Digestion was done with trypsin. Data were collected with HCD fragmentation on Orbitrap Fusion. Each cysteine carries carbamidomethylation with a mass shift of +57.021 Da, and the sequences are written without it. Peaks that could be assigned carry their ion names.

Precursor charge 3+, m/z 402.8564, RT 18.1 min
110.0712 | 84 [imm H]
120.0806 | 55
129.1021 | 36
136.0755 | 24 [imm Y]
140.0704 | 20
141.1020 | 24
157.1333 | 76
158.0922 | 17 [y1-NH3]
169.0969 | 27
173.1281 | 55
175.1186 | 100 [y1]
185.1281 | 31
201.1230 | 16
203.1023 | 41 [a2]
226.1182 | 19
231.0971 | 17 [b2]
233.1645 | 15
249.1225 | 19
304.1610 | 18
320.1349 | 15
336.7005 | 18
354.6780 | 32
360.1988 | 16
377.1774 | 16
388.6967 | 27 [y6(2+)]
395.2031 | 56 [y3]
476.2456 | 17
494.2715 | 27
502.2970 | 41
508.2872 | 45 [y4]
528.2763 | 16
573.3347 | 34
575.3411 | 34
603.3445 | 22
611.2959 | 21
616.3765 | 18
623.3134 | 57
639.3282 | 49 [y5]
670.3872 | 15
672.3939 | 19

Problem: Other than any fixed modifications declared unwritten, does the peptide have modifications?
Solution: Modifications to report: none.

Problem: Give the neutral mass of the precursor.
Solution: Neutral mass: 1205.547 Da; formula: (m/z − 1.00728) × 3.

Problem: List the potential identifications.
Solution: TEEAHMLGYR [0.99]

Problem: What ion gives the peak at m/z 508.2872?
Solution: That's y4 at m/z 508.2872, in other words the last 4 residues (LGYR), charge 1+.

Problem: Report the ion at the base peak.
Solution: Identity of m/z 175.1186: y1 - the last residue (R), charge 1+.

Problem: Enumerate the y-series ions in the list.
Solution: y1, y3, y4, y5 and y6.

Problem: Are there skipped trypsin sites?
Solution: Missed cleavages: none.